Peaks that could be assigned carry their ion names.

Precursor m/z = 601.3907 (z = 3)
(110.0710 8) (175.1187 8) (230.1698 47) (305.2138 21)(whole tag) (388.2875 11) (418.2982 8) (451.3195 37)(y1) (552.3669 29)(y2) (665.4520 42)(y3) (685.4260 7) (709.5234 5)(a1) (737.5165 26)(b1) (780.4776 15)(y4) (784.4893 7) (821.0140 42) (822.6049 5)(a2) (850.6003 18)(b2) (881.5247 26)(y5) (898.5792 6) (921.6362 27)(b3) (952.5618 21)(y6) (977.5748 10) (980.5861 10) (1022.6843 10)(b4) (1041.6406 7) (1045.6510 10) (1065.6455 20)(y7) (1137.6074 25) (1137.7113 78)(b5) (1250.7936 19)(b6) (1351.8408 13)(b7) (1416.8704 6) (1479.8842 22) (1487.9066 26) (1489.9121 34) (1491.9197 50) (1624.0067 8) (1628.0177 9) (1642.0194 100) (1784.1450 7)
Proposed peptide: (tmtpro)-K(tmtpro)LATDLTK(tmtpro) 0.99
PTMs: a TMTpro tag on the N-terminus, a TMTpro tag on K1 and a TMTpro tag on K8; Molecular formula: C63[13C]21H147N13[15N]6O22; Monoisotopic mass: 1801.1495 Da; Intensity explained: 47%; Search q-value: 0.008; Protein match: Albumin (Alb, P07724); Residues: 257-264; Taxon: Mus musculus; Observed mass: 1801.150 Da; Cleavage: one end was not made by the enzyme

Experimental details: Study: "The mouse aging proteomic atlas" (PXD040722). organism=Mus musculus. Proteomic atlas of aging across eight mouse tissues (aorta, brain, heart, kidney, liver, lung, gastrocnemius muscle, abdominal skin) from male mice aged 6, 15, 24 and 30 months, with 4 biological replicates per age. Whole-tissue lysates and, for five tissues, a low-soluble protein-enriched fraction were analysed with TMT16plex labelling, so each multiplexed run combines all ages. Sample details: strain: C57BL/6J; genotype: wild type; mixed in run: ages 6, 15, 24 and 30 months. The protease here was trypsin. The instrument in this experiment was Orbitrap Fusion Lumos.